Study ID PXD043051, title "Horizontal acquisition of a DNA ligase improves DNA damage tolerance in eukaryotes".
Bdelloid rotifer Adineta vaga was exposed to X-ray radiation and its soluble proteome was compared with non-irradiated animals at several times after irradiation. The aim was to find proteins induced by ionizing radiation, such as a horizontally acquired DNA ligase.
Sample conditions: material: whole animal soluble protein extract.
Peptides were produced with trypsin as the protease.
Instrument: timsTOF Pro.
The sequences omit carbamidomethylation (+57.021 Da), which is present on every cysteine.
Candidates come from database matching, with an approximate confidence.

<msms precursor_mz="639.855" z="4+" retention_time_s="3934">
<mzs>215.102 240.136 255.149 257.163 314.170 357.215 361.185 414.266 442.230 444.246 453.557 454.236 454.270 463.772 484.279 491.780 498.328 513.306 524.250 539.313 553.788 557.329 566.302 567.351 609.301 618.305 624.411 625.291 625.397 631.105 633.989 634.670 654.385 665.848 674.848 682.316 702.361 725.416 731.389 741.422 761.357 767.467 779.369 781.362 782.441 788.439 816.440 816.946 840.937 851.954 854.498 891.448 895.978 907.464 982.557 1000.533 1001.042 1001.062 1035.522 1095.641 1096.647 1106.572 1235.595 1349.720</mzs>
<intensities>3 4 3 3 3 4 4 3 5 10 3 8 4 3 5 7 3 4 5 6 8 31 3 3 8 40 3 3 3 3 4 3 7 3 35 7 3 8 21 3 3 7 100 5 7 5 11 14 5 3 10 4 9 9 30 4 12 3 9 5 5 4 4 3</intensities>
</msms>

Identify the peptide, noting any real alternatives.
TVDKIPLSAGLLLEAQKPGTYGER, probability 99%

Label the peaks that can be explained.
- 215.102: int VD
- 257.163: int QK
- 314.170: int LEA
- 357.215: int DKI
- 361.185: y3
- 442.230: int LEAQ
- 444.246: b4
- 454.236: y8^2
- 454.270: b9-H2O^2
- 491.780: b10^2
- 524.250: y4
- 539.313: b5-H2O
- 553.788: y10^2
- 557.329: b5
- 609.301: y11-H2O^2
- 618.305: y11^2
- 625.291: y5
- 654.385: b6
- 665.848: y12-H2O^2
- 674.848: y12^2
- 682.316: y6
- 731.389: y13^2
- 761.357: y7-H2O
- 767.467: b7
- 779.369: y7
- 816.440: y15^2
- 816.946: y15^2 13C
- 851.954: y16^2
- 854.498: b8
- 907.464: y8
- 982.557: b10
- 1000.533: y19^2
- 1035.522: y9
- 1095.641: b11
- 1096.647: b11 13C
- 1106.572: y10
- 1235.595: y11

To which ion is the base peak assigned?
m/z 779.369 represents y7, namely the last 7 residues (PGTYGER), charge 1+.

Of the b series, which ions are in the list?
b4, b5, b6, b7, b8, b10 and b11.